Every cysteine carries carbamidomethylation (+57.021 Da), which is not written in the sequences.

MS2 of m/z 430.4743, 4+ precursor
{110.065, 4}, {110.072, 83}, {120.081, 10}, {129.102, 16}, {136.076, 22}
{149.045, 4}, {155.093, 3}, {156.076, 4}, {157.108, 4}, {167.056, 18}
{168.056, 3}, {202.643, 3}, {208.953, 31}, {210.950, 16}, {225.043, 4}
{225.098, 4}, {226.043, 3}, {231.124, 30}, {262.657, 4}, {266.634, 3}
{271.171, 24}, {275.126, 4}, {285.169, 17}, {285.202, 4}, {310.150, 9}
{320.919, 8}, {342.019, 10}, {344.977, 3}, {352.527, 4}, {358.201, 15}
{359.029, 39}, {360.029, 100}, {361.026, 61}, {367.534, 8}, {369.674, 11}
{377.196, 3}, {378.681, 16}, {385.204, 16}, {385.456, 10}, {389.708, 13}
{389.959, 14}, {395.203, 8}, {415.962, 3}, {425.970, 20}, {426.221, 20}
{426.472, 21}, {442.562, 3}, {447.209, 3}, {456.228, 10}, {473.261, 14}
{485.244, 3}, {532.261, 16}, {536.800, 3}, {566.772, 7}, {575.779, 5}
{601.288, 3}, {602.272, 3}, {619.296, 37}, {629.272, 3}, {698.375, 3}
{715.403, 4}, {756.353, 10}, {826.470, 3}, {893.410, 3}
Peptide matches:
#1 RKFHEKHHSHRGY (99%)
Modified residues: none
Elemental formula: C76H111N29O18
Error: +1.1 ppm
Explained intensity: 42%
Protein match: Histatin-3 (HTN3, P15516)
Measured neutral mass: 1717.868 Da
Identified fragments: immonium H at 110.07; immonium F at 120.08; immonium Y at 136.08; y4++ at 266.63; b4++ at 285.17; b2 at 285.20; y5++ at 310.15; b8+++ at 367.53; y6-H2O++ at 369.67; y3-H2O at 377.20; y6++ at 378.68; y3 at 395.20; precursor-H2O++++ at 425.97; precursor-NH3++++ at 426.22; precursor-NH3++++ iso1 at 426.47; y7++ at 447.21; b7-H2O++ at 473.26; y4 at 532.26; y9-H2O++ at 566.77; y9++ at 575.78; y5-H2O at 601.29; y5-NH3 at 602.27; y5 at 619.30; b5 at 698.38; y6 at 756.35; b6 at 826.47; y7 at 893.41

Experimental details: This sample is of Homo sapiens origin. The sample: material: primary proximal tubular epithelial cells; method: SILAC spike-in (heavy reference), Q Exactive. Fragmentation by HCD.